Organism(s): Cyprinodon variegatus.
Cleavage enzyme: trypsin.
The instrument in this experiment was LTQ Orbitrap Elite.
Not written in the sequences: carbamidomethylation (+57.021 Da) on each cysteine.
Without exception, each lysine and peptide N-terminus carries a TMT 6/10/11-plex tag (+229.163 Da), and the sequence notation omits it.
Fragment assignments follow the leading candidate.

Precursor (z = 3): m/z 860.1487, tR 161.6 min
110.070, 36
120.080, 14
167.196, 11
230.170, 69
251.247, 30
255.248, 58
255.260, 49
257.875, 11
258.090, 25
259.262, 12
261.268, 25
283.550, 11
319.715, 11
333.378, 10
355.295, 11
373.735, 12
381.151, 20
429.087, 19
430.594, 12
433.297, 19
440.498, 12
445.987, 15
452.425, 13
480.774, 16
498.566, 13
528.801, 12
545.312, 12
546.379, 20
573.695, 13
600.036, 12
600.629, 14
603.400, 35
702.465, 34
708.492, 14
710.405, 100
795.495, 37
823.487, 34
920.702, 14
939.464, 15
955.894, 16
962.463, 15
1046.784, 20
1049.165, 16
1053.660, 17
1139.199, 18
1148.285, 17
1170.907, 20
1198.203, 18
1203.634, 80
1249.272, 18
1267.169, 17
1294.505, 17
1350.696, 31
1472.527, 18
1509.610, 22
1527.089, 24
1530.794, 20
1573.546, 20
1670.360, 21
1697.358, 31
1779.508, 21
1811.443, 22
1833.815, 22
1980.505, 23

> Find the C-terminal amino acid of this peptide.
Residue: lysine (K).

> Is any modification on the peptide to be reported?
None to report.

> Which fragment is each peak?
y2 +GK (433.297), y3 +L (546.379), y4 +G (603.400), y5 +V (702.465), b4 (710.405), b5 +I (823.487), b6^2+ +H (480.774), b8 +QD (1203.634), b9 +F (1350.696), a5 (795.495), internal HQD (381.151), imm. H (110.070), imm. F (120.080), intact tag (230.170)

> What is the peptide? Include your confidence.
IFYGIHQDFPCVAVVGLGK
Estimated probability: 0.99

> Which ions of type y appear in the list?
y2, y3, y4 and y5.